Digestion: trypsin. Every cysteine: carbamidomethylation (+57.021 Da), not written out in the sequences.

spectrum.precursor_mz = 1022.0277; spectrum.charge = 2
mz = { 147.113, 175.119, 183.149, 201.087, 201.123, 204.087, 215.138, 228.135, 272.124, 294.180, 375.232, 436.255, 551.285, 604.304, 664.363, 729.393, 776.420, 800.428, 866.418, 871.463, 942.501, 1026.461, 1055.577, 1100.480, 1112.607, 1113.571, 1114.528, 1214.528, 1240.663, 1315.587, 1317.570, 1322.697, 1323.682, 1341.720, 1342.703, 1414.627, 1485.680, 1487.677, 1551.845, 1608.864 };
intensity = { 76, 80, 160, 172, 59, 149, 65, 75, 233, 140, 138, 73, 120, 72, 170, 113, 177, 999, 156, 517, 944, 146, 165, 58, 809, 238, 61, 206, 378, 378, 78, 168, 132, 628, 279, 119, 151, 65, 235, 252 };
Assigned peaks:
175.119,y1 +R
375.232,y3 +LS
604.304,y5 +ND
800.428,y7 +PV
871.463,y8 +A
942.501,y9 +A
1055.577,y10 +I
1112.607,y11 +G
1240.663,y12 +Q
1341.720,y13 +T
1551.845,y15 +PL
776.420,y15++
1608.864,y16 +G
201.087,b2 +AE
272.124,b3 +A
201.123,internal LS
215.138,internal LT
Suggested sequence: AEAYGPLTQGIAAPVNDLSR, very high, 99%
Mods: none
Chemical formula: C89H143N25O30
Theoretical neutral mass: 2042.0433 Da
Error: -1.2 ppm
Matched intensity: 64%
Bond coverage: 14 of 19
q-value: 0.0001
Neutral mass: 2042.041 Da